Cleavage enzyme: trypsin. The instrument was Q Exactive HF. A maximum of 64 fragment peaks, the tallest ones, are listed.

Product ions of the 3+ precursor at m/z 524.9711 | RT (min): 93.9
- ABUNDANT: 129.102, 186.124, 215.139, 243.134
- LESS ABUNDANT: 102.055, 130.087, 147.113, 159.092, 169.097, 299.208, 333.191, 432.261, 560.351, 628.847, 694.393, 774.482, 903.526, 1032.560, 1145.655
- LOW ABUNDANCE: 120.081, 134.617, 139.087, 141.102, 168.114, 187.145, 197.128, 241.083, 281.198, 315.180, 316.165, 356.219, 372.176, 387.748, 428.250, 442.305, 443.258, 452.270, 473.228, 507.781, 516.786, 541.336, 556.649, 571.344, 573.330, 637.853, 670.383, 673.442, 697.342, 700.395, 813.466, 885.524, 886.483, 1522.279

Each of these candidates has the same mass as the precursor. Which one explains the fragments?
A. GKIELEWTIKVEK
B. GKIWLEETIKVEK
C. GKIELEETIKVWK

Chosen: C (GKIELEETIKVWK).

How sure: 99%
Fragment matches:
  147.113 y1
  333.191 y2
  432.261 y3
  560.351 y4
  673.442 y5
  774.482 y6
  387.748 y6++
  903.526 y7
  452.270 y7++
  1032.560 y8
  516.786 y8++
  1145.655 y9
  573.330 y9++
  637.853 y10++
  694.393 y11++
  186.124 b2
  299.208 b3
  428.250 b4
  541.336 b5
  670.383 b6
  129.102 y1-H2O
  130.087 y1-NH3
  315.180 y2-H2O
  316.165 y2-NH3
  885.524 y7-H2O
  443.258 y7-H2O++
  507.781 y8-H2O++
  628.847 y10-H2O++
  168.114 b2-H2O
  169.097 b2-NH3
  281.198 b3-H2O
  141.102 b3-H2O++
  187.145 internal TI-CO
  197.128 internal TI-H2O
  215.139 internal TI
  243.134 internal IE
  356.219 internal IEL
  372.176 internal ELE
  442.305 internal TIKV
  102.055 immonium E
  159.092 immonium W